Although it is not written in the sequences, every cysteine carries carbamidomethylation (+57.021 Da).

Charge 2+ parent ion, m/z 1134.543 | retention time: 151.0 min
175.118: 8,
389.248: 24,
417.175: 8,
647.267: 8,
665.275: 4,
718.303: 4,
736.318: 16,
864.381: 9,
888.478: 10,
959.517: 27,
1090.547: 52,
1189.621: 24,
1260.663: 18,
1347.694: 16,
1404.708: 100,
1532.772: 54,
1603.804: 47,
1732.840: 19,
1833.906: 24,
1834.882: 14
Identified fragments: y1 = 175.118, y3 = 389.248, b4-H2O = 417.175, b6-H2O = 647.267, b6 = 665.275, b7-H2O = 718.303, b7 = 736.318, b8 = 864.381, y7 = 888.478, y8 = 959.517, y9 = 1090.547, y10 = 1189.621, y11 = 1260.663, y12 = 1347.694, y13 = 1404.708, y14 = 1532.772, y15 = 1603.804, y16 = 1732.840, y17 = 1833.906
Top candidate: SPSYTEAQGSAVMAQEEITIR
Probability correct: 0.99
Modified residues: none
Formula: C95H154N26O36S
Share of listed intensity explained: 97%
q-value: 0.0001
Organism: Pseudomonas putida
Order taken from the database: S1-Y4, Q15-I18, T19-I20

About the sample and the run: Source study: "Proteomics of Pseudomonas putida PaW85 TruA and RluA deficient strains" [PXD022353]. The sample under study is from Pseudomonas putida KT2440. Recorded for this sample: strain: PaW85 (KT2440 isogenic); material: whole cells; genotype: truA deletion; medium: M9 glucose + casamino acids; time: mid-log phase. The peptides come from proteins digested with trypsin. What were the spectra measured on? LTQ Orbitrap XL.